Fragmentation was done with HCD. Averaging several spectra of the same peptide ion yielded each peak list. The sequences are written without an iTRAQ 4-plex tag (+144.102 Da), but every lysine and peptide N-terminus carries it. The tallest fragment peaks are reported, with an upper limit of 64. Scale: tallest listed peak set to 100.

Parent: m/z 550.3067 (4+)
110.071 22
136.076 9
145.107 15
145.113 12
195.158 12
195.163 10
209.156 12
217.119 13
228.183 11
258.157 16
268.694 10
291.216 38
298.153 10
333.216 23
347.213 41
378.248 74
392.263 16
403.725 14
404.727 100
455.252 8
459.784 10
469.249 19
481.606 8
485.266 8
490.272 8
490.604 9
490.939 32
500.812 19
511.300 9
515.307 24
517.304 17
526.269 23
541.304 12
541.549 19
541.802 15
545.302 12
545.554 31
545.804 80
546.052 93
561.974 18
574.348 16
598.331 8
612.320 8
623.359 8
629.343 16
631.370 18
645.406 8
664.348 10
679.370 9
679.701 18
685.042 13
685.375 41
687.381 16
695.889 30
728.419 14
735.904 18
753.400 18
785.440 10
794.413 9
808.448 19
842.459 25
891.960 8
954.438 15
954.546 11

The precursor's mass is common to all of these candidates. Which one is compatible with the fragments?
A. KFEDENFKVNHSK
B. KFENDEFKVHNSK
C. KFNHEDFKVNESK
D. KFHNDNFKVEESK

A (KFEDENFKVNHSK).

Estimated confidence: 99%
Assignments: immonium H = 110.071; tag ion = 145.107; b1++ = 209.156; y3++ = 258.157; y1 = 291.216; b3++ = 347.213; y2 = 378.248; b4++ = 404.727; b5++ = 469.249; b8+++ = 490.939; y6++ = 500.812; y3 = 515.307; b6++ = 526.269; parent-H2O++++ = 545.804; parent-NH3++++ = 546.052; b10+++ = 561.974; y7++ = 574.348; y4-NH3 = 612.320; y8++ = 631.370; y9-NH3++ = 687.381; y9++ = 695.889; y5 = 728.419; b8++ = 735.904; y10++ = 753.400; b9++ = 785.440; b4 = 808.448; b10++ = 842.459